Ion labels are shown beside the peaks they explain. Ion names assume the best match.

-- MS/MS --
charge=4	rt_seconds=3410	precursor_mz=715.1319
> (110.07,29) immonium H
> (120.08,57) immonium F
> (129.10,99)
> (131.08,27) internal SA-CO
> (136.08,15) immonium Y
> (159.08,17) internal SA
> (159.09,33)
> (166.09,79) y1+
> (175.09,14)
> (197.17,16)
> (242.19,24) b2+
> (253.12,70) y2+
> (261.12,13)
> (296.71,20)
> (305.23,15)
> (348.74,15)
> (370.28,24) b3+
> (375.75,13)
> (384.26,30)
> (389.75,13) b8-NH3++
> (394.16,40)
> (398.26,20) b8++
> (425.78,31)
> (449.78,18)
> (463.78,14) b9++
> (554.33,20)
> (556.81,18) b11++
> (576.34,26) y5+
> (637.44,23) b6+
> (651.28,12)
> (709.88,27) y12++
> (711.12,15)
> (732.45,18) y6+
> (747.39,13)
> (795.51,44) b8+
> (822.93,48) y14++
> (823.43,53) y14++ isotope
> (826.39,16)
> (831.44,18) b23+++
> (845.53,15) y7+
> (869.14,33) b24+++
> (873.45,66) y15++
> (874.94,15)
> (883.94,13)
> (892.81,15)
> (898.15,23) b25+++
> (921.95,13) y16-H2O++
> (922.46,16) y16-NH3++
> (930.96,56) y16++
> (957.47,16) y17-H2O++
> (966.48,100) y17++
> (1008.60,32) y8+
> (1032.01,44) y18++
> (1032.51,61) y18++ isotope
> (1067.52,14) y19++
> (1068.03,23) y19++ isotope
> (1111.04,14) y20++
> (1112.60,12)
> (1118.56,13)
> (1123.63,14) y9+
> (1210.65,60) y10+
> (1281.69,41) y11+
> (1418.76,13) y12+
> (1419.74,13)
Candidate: KIKPGISAMADTPEHASDYLRPLLSF
P(correct): 99%
PTMs: none | Formula: C129H205N33O38S | Bonds covered: 20 of 25 | Protein: Ectonucleoside triphosphate diphosphohydrolase 7 (ENTPD7, Q9NQZ7) | Residues: 129-154 | Organism: Homo sapiens | Observed mass: 2856.498 Da

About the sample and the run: The sample under study is from Homo sapiens. The fragmentation method was HCD.